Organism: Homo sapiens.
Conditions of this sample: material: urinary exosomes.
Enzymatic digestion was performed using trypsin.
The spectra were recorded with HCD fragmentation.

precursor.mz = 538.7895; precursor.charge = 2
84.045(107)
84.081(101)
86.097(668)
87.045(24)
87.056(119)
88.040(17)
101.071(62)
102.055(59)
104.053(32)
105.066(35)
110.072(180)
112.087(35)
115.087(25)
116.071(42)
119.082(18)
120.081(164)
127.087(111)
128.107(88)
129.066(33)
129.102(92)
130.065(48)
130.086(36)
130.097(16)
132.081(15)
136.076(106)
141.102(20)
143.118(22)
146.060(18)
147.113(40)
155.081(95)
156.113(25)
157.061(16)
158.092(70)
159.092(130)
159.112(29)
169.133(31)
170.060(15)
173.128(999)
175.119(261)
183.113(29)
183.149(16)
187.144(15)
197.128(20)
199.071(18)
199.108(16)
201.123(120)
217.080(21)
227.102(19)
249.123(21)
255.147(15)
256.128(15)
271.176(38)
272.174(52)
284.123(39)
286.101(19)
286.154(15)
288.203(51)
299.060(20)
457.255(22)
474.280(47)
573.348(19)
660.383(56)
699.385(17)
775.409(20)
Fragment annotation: 175.119 (y1 +R); 288.203 (y2 +I); 474.280 (y3 +W); 573.348 (y4 +V); 660.383 (y5 +S); 775.409 (y6 +N[Deamidated]); 201.123 (b2 +SI); 158.092 (y1-NH3); 271.176 (y2-NH3); 457.255 (y3-NH3); 183.113 (b2-H2O); 173.128 (a2); 199.071 (int(TN[Deamidated]-H2O)); 217.080 (int(TN[Deamidated])); 286.154 (int(VW)); 86.097 (imm L/I); 112.087 (imm R-NH3); 159.092 (imm W)
Putative peptide: SITN[Deamidated]SVWIR
Match confidence: 99%
PTMs: deamidation on N4
Elemental formula: C48H77N13O15
Calculated mass: 1075.5662 Da
Explained intensity: 55%
Bonds covered: 7 of 8
Protein match: Cubilin (CUBN, O60494)
Location: 789-797
Neutral mass: 1075.564 Da